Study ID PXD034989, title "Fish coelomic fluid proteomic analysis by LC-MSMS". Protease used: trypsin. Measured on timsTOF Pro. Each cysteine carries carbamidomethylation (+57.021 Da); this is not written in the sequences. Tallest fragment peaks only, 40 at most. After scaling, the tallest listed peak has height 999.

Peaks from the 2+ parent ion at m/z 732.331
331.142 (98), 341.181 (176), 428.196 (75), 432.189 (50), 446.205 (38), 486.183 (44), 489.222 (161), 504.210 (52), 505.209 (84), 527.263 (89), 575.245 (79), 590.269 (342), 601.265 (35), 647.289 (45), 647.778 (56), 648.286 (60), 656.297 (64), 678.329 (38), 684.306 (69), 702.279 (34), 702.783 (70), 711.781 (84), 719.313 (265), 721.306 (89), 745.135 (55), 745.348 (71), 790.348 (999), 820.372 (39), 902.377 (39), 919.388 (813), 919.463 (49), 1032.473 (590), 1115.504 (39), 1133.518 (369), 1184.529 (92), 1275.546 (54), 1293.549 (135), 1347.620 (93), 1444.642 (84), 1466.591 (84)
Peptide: AVCTLEAETGPCR (confidence 99%)
PTMs: only the fixed ones; Calculated mass: 1462.6544 Da; Matched intensity: 63%; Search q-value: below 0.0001; Observed mass: 1462.647 Da; Stretches of unproven order: A1-V2, G10-R13
Identified fragments: 331.142 = b3, 432.189 = b4, 489.222 = y4, 504.210 = internal-CTLE, 527.263 = b5-H2O, 590.269 = y5, 656.297 = b6-H2O, 702.279 = y6-NH3, 719.313 = y6, 745.348 = b7, 790.348 = y7, 919.388 = y8, 1115.504 = y10-H2O, 1133.518 = y10, 1275.546 = y11-H2O, 1293.549 = y11